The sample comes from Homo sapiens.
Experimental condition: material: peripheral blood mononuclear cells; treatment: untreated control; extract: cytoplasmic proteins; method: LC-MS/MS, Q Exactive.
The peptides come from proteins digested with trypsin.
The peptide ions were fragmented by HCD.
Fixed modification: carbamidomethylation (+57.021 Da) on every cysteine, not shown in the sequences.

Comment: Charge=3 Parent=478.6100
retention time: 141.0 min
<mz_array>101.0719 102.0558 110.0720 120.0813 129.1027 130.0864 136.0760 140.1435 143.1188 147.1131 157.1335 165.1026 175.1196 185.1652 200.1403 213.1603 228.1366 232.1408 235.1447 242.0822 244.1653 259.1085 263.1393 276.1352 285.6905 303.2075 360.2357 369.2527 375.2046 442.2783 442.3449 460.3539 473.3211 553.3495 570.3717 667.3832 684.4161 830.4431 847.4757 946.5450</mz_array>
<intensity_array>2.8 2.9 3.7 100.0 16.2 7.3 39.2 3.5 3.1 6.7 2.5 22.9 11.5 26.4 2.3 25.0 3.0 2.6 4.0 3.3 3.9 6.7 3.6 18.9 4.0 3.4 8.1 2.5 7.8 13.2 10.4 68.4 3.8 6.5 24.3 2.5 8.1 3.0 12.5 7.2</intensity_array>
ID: FQVIVYNPLGRK, 90%
Elemental formula: C68H108N18O16
Mass error: -7.6 ppm
Bond coverage: 9 of 11
From protein: Lysosomal alpha-mannosidase (MAN2B1, O00754)
Protein positions: 510-521
Taxon: Homo sapiens
Precursor neutral mass: 1432.808 Da
Residues whose order the peaks leave open: F1-Q2, G10-R11
Fragment matches: 101.07 (imm. Q), 120.08 (imm. F), 129.10 (y1-H2O+), 130.09 (y1-NH3+), 136.08 (imm. Y), 147.11 (y1+), 185.17 (int(VI-CO)), 200.14 (int(QV-CO)), 213.16 (int(VI)), 228.14 (int(QV)), 235.14 (int(VY-CO)), 259.11 (b2-NH3+), 263.14 (int(VY)), 276.14 (b2+), 285.69 (y5++), 360.24 (y3+), 375.20 (b3+), 473.32 (y4+), 553.35 (y5-NH3+), 570.37 (y5+), 667.38 (y6-NH3+), 684.42 (y6+), 847.48 (y7+), 946.55 (y8+)